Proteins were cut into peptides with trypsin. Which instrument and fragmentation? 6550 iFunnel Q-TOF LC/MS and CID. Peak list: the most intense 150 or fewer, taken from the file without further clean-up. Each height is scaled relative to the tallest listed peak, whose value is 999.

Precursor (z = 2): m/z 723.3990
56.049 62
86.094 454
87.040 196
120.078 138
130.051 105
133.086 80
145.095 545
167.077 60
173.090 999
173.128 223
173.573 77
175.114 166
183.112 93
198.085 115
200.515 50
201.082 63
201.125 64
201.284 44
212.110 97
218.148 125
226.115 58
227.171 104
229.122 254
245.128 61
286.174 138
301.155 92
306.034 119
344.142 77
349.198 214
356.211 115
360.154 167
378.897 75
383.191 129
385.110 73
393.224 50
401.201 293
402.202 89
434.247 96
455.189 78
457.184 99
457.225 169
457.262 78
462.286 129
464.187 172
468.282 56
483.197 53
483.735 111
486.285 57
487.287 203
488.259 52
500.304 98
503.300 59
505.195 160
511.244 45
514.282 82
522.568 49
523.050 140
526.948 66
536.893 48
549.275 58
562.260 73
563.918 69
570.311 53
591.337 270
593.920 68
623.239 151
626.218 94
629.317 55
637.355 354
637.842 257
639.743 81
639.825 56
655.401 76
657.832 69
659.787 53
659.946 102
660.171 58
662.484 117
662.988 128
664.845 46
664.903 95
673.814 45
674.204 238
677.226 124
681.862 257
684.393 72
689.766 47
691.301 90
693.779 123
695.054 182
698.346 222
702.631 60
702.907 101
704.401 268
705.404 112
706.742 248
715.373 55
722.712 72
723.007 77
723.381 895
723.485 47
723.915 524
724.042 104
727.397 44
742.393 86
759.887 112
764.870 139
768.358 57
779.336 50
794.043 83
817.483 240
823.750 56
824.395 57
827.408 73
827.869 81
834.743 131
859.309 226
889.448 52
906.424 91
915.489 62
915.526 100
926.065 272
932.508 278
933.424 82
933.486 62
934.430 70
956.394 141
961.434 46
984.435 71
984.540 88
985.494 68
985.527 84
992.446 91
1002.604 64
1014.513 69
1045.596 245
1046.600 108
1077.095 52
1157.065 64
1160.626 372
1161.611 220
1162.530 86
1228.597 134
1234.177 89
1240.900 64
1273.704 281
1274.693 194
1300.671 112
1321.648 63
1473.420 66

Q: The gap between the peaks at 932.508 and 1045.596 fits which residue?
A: The distance between the peaks is 113.088, which fits the residue mass of leucine or isoleucine (L/I), 113.084.

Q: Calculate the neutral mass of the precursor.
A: The neutral mass is 1444.783 Da, from (m/z − 1.00728) × 2.

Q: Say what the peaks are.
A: y2 at 218.148 | y6 at 704.401 | y7 at 817.483 | y8 at 932.508 | y9 at 1045.596 | y10 at 1160.626 | y11 at 1273.704 | y11(2+) at 637.355 | b2 at 173.090 | b3 at 286.174 | b4 at 401.201 | b5 at 514.282 | b6 at 629.317 | b7 at 742.393 | b9 at 984.540 | y2-NH3 at 201.125 | y8-NH3 at 915.489 | b4-H2O at 383.191 | a2 at 145.095 | internal-DLD at 344.142 | internal-LDLD at 457.225 | immonium L/I at 86.094 | b4 13C at 402.202 | y6 13C at 705.404 | y9 13C at 1046.600

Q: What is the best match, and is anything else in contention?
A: {"TALDLDLLEIMAK": "99%"}